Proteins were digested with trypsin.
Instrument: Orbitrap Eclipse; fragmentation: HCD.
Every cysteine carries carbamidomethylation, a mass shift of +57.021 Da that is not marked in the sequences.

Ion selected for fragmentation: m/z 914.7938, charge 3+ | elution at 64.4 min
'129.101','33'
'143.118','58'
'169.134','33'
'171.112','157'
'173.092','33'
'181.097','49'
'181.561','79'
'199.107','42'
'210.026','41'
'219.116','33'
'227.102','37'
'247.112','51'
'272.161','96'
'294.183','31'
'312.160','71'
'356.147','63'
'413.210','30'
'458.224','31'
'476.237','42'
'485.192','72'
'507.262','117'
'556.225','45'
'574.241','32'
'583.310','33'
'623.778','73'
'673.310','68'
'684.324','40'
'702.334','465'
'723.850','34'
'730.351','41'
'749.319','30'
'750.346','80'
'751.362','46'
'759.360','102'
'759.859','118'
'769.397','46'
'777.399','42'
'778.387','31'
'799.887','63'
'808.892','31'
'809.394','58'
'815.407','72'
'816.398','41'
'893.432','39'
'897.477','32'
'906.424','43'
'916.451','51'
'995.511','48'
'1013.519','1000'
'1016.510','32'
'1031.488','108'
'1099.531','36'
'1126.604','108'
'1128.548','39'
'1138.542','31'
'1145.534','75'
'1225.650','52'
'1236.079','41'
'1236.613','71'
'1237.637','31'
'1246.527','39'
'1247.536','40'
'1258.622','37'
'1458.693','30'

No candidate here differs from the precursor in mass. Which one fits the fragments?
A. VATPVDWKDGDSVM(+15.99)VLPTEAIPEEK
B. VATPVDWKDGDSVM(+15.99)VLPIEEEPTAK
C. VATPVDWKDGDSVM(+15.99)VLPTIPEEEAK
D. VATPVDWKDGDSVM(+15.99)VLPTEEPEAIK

Select C (VATPVDWKDGDSVM(+15.99)VLPTIPEEEAK).

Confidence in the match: 99%
Fragment assignments:
ion	m/z
y9	1013.519
y6	702.334
b2	171.112
b14^2 isotope	759.859
y9^2	507.262
y10	1126.604
b14^2	759.360
b3	272.161
b14-18^2	750.346
PEEE internal	485.192
y7	815.407
PEE internal	356.147
b15-18^2	799.887
b15^2 isotope	809.394
a2	143.118
y11	1225.650
VM(+15.99) internal	247.112
y8	916.451
TP-18 internal	181.097
y9-18	995.511
b7	769.397
PEEEA internal	556.225
y4	476.237
TP internal	199.107
y6-18	684.324
PE internal	227.102
b6	583.310
AT internal	173.092
VM(+15.99)-28 internal	219.116
y1-18	129.101
b8	897.477
b15^2	808.892
y4-18	458.224